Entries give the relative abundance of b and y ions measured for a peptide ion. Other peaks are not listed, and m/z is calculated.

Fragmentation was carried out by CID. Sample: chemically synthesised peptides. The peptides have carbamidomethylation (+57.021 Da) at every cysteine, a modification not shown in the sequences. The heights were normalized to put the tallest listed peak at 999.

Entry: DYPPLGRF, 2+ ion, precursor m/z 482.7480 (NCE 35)
moz:279.098; I:40; assignment:b2
moz:343.703; I:999; assignment:y6++
moz:376.150; I:20; assignment:b3
moz:589.346; I:60; assignment:y5
moz:686.398; I:90; assignment:y6

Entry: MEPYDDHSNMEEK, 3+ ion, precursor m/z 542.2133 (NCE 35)
moz:261.090; I:100; assignment:b2
moz:495.203; I:30; assignment:y8++
moz:634.248; I:10; assignment:y10++
moz:675.242; I:20; assignment:b11++
moz:682.775; I:999; assignment:y11++
moz:739.764; I:20; assignment:b12++
moz:747.296; I:40; assignment:y12++

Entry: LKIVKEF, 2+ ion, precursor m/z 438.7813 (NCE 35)
moz:166.086; I:120; assignment:y1
moz:242.186; I:340; assignment:b2
moz:295.129; I:20; assignment:y2
moz:355.270; I:130; assignment:b3
moz:356.242; I:100; assignment:b6++
moz:382.239; I:260; assignment:y6++
moz:423.224; I:130; assignment:y3
moz:454.339; I:50; assignment:b4
moz:522.292; I:240; assignment:y4
moz:582.434; I:40; assignment:b5
moz:635.376; I:999; assignment:y5
moz:711.476; I:140; assignment:b6
moz:763.471; I:70; assignment:y6

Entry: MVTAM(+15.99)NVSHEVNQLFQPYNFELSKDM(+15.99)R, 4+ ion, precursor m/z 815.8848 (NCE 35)
moz:322.154; I:40; assignment:y2
moz:332.164; I:20; assignment:b3
moz:437.181; I:20; assignment:y3
moz:440.208; I:10; assignment:y10+++
moz:447.721; I:20; assignment:y7++
moz:472.559; I:20; assignment:y11+++
moz:494.223; I:10; assignment:b9++
moz:521.255; I:20; assignment:y8++
moz:550.236; I:20; assignment:b5
moz:558.744; I:50; assignment:b10++
moz:564.268; I:20; assignment:y13+++
moz:565.276; I:30; assignment:y4
moz:578.277; I:10; assignment:y9++
moz:601.963; I:30; assignment:y14+++
moz:608.278; I:50; assignment:b11++
moz:644.649; I:30; assignment:y15+++
moz:652.308; I:40; assignment:y5
moz:659.808; I:30; assignment:y10++
moz:664.279; I:30; assignment:b6
moz:665.300; I:70; assignment:b12++
moz:682.663; I:60; assignment:y16+++
moz:708.335; I:380; assignment:y11++
moz:715.686; I:30; assignment:y17+++
moz:729.329; I:360; assignment:b13++
moz:758.700; I:70; assignment:y18+++
moz:763.348; I:190; assignment:b7
moz:765.392; I:80; assignment:y6
moz:772.364; I:320; assignment:y12++
moz:785.871; I:410; assignment:b14++
moz:804.386; I:190; assignment:y19+++
moz:833.397; I:50; assignment:y20+++
moz:845.898; I:759; assignment:y13++
moz:850.380; I:60; assignment:b8
moz:859.405; I:120; assignment:b15++
moz:866.420; I:20; assignment:y21+++
moz:894.435; I:20; assignment:y7
moz:902.440; I:260; assignment:y14++
moz:904.434; I:60; assignment:y22+++
moz:923.435; I:100; assignment:b16++
moz:953.446; I:110; assignment:y23+++
moz:966.470; I:110; assignment:y15++
moz:971.961; I:70; assignment:b17++
moz:977.125; I:120; assignment:y24+++
moz:980.462; I:50; assignment:b25+++
moz:987.439; I:30; assignment:b9
moz:1010.808; I:999; assignment:y25+++
moz:1023.491; I:230; assignment:y16++
moz:1029.473; I:50; assignment:b26+++
moz:1041.503; I:30; assignment:y8
moz:1043.830; I:90; assignment:y26+++
moz:1053.493; I:40; assignment:b18++
moz:1073.025; I:40; assignment:y17++
moz:1110.514; I:80; assignment:b19++
moz:1116.481; I:40; assignment:b10
moz:1137.547; I:50; assignment:y18++
moz:1155.546; I:10; assignment:y9
moz:1215.550; I:80; assignment:b11
moz:1249.592; I:10; assignment:y20++
moz:1356.148; I:20; assignment:y22++
moz:1415.662; I:20; assignment:y11
moz:1457.651; I:10; assignment:b13

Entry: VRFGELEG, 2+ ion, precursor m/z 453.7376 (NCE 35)
moz:205.082; I:50; assignment:y2
moz:256.177; I:90; assignment:b2
moz:318.166; I:30; assignment:y3
moz:351.700; I:60; assignment:b6++
moz:403.245; I:40; assignment:b3
moz:416.222; I:999; assignment:b7++
moz:589.309; I:80; assignment:b5
moz:651.298; I:100; assignment:y6
moz:702.393; I:210; assignment:b6

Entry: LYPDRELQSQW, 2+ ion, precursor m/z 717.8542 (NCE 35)
moz:205.097; I:10; assignment:y1
moz:277.155; I:40; assignment:b2
moz:333.156; I:20; assignment:y2
moz:387.693; I:10; assignment:b6++
moz:420.188; I:60; assignment:y3
moz:489.234; I:20; assignment:b4
moz:508.264; I:20; assignment:b8++
moz:531.254; I:30; assignment:y8++
moz:548.246; I:40; assignment:y4
moz:551.780; I:50; assignment:b9++
moz:579.781; I:999; assignment:y9++
moz:615.809; I:450; assignment:b10++
moz:645.336; I:40; assignment:b5
moz:661.330; I:240; assignment:y5
moz:774.378; I:30; assignment:b6
moz:790.373; I:20; assignment:y6
moz:887.462; I:80; assignment:b7
moz:946.474; I:20; assignment:y7
moz:1015.521; I:160; assignment:b8
moz:1102.553; I:50; assignment:b9
moz:1158.554; I:170; assignment:y9
moz:1230.611; I:60; assignment:b10

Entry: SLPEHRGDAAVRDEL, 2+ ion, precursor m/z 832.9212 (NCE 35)
moz:517.754; I:10; assignment:b10++
moz:532.273; I:40; assignment:y4
moz:551.286; I:20; assignment:y10++
moz:564.278; I:10; assignment:b5
moz:567.289; I:20; assignment:b11++
moz:619.815; I:609; assignment:y11++
moz:631.341; I:40; assignment:y5
moz:645.339; I:110; assignment:b12++
moz:684.337; I:20; assignment:y12++
moz:702.853; I:999; assignment:b13++
moz:720.379; I:80; assignment:b6
moz:732.863; I:200; assignment:y13++
moz:767.374; I:300; assignment:b14++
moz:773.415; I:869; assignment:y7
moz:777.400; I:20; assignment:b7
moz:789.405; I:20; assignment:y14++
moz:888.442; I:20; assignment:y8
moz:892.427; I:829; assignment:b8
moz:945.464; I:150; assignment:y9
moz:963.464; I:30; assignment:b9
moz:1034.501; I:20; assignment:b10
moz:1101.565; I:10; assignment:y10
moz:1133.570; I:50; assignment:b11

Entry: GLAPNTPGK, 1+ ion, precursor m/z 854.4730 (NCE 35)
moz:301.187; I:210; assignment:y3
moz:402.235; I:80; assignment:y4
moz:516.278; I:10; assignment:y5
moz:554.293; I:190; assignment:b6
moz:613.330; I:999; assignment:y6
moz:684.367; I:310; assignment:y7
moz:708.367; I:40; assignment:b8

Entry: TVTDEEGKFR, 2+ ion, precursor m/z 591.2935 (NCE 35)
moz:201.123; I:50; assignment:b2
moz:302.171; I:20; assignment:b3
moz:322.187; I:70; assignment:y2
moz:383.198; I:50; assignment:y6++
moz:417.198; I:20; assignment:b4
moz:440.712; I:50; assignment:y7++
moz:450.282; I:10; assignment:y3
moz:491.235; I:999; assignment:y8++
moz:504.238; I:10; assignment:b9++
moz:507.304; I:120; assignment:y4
moz:540.770; I:70; assignment:y9++
moz:546.241; I:30; assignment:b5
moz:636.346; I:110; assignment:y5
moz:675.283; I:20; assignment:b6
moz:765.389; I:150; assignment:y6
moz:860.400; I:20; assignment:b8
moz:880.416; I:140; assignment:y7
moz:981.464; I:529; assignment:y8
moz:1007.468; I:30; assignment:b9

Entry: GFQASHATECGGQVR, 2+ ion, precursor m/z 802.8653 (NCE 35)
moz:274.187; I:30; assignment:y2
moz:333.156; I:100; assignment:b3
moz:400.688; I:30; assignment:b8++
moz:402.246; I:40; assignment:y3
moz:404.193; I:100; assignment:b4
moz:453.709; I:20; assignment:y8++
moz:459.267; I:60; assignment:y4
moz:465.209; I:10; assignment:b9++
moz:491.225; I:60; assignment:b5
moz:516.289; I:150; assignment:y5
moz:545.225; I:20; assignment:b10++
moz:557.757; I:200; assignment:y10++
moz:601.273; I:130; assignment:y11++
moz:602.246; I:50; assignment:b12++
moz:628.284; I:300; assignment:b6
moz:636.791; I:220; assignment:y12++
moz:666.275; I:20; assignment:b13++
moz:676.320; I:450; assignment:y6
moz:699.321; I:450; assignment:b7
moz:700.820; I:180; assignment:y13++
moz:715.810; I:40; assignment:b14++
moz:774.355; I:50; assignment:y14++
moz:805.362; I:30; assignment:y7
moz:906.410; I:939; assignment:y8
moz:929.411; I:220; assignment:b9
moz:977.447; I:999; assignment:y9
moz:1089.442; I:100; assignment:b10
moz:1114.506; I:589; assignment:y10
moz:1146.463; I:50; assignment:b11
moz:1201.538; I:430; assignment:y11
moz:1203.485; I:40; assignment:b12
moz:1272.575; I:230; assignment:y12
moz:1331.543; I:70; assignment:b13
moz:1400.634; I:30; assignment:y13
moz:1430.612; I:120; assignment:b14

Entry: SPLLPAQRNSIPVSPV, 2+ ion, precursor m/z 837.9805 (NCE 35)
moz:298.176; I:90; assignment:b3
moz:302.171; I:30; assignment:y3
moz:411.260; I:170; assignment:b4
moz:498.292; I:160; assignment:y5
moz:579.350; I:10; assignment:b6
moz:589.338; I:10; assignment:b11++
moz:611.376; I:30; assignment:y6
moz:632.854; I:230; assignment:y12++
moz:637.864; I:10; assignment:b12++
moz:687.399; I:20; assignment:b13++
moz:689.396; I:100; assignment:y13++
moz:707.409; I:40; assignment:b7
moz:730.915; I:50; assignment:b14++
moz:745.938; I:20; assignment:y14++
moz:794.464; I:30; assignment:y15++
moz:968.552; I:80; assignment:y9
moz:977.553; I:10; assignment:b9
moz:1096.611; I:40; assignment:y10
moz:1167.648; I:30; assignment:y11
moz:1177.669; I:380; assignment:b11
moz:1264.701; I:999; assignment:y12
moz:1373.790; I:30; assignment:b13
moz:1377.785; I:40; assignment:y13
moz:1460.822; I:30; assignment:b14

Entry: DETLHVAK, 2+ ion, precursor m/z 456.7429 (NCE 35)
moz:147.113; I:50; assignment:y1
moz:218.150; I:170; assignment:y2
moz:227.642; I:20; assignment:y4++
moz:245.077; I:400; assignment:b2
moz:317.218; I:210; assignment:y3
moz:334.708; I:240; assignment:y6++
moz:346.124; I:180; assignment:b3
moz:383.690; I:30; assignment:b7++
moz:399.229; I:300; assignment:y7++
moz:567.361; I:360; assignment:y5
moz:596.267; I:140; assignment:b5
moz:668.409; I:999; assignment:y6
moz:695.336; I:170; assignment:b6
moz:766.373; I:180; assignment:b7